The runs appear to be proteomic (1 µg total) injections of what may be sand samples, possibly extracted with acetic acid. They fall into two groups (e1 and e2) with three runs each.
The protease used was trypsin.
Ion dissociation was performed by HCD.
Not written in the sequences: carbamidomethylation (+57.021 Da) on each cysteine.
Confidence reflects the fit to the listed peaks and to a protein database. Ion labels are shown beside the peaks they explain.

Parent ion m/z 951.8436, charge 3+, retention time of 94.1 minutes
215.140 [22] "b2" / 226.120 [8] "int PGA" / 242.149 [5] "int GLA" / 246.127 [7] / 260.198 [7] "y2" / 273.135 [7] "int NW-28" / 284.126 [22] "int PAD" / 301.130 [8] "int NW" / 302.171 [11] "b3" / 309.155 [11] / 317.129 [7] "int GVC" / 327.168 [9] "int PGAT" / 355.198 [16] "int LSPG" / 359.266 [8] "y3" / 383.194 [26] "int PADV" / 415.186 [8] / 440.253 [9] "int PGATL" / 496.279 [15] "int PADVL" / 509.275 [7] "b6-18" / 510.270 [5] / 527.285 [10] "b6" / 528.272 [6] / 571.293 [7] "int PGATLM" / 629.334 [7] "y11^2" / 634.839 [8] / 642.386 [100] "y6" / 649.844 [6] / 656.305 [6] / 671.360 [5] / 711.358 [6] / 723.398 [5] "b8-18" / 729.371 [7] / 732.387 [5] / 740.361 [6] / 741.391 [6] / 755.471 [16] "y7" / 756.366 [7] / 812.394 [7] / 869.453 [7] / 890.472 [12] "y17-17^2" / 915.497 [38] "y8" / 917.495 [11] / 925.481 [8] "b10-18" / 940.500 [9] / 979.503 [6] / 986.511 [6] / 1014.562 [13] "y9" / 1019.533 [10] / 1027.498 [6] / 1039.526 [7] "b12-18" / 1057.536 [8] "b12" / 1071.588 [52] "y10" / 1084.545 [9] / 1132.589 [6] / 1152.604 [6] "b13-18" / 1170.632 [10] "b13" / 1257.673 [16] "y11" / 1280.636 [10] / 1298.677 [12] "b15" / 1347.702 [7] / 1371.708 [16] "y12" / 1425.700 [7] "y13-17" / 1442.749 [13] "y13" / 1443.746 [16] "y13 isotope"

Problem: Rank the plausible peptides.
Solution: TLSPGATLMAGGLAGIANWGVCIPADVLK
Confidence in the match: secure, 99%
Runners-up: none close

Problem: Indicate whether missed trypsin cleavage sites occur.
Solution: No.

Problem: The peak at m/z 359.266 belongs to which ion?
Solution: m/z 359.266 corresponds to y3, i.e. the last 3 residues (VLK), charge 1+.

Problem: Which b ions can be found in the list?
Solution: b2, b3, b6, b12, b13 and b15.